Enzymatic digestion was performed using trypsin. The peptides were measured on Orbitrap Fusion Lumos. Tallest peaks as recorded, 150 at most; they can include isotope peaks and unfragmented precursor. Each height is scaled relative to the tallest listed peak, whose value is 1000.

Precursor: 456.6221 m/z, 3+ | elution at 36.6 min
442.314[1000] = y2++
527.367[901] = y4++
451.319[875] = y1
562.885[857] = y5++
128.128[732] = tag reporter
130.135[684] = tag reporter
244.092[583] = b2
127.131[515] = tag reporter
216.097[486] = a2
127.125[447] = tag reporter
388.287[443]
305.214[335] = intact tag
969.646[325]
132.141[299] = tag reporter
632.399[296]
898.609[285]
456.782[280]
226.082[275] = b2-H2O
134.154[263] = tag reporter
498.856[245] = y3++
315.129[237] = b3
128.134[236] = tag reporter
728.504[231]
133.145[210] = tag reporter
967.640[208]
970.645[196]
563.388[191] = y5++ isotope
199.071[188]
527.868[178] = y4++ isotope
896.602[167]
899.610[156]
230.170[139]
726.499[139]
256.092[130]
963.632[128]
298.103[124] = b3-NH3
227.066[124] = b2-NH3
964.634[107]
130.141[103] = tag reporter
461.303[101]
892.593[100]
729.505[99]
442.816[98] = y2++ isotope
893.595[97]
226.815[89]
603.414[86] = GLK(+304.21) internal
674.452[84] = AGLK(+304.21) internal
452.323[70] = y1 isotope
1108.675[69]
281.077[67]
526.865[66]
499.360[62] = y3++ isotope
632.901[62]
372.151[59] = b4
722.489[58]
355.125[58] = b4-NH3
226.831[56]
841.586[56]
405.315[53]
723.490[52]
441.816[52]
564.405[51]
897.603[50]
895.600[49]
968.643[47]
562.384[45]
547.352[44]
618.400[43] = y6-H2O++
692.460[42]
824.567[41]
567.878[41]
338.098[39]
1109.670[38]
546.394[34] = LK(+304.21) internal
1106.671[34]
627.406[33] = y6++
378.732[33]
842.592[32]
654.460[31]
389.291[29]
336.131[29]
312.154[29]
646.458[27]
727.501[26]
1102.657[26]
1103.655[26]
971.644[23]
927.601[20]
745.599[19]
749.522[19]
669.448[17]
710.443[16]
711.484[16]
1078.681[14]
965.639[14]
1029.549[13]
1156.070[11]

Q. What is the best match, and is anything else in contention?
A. NEAGLK(+304.21)K(+304.21)
Estimated probability: 99%
Next best: n/a

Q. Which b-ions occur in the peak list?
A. b2, b3 and b4.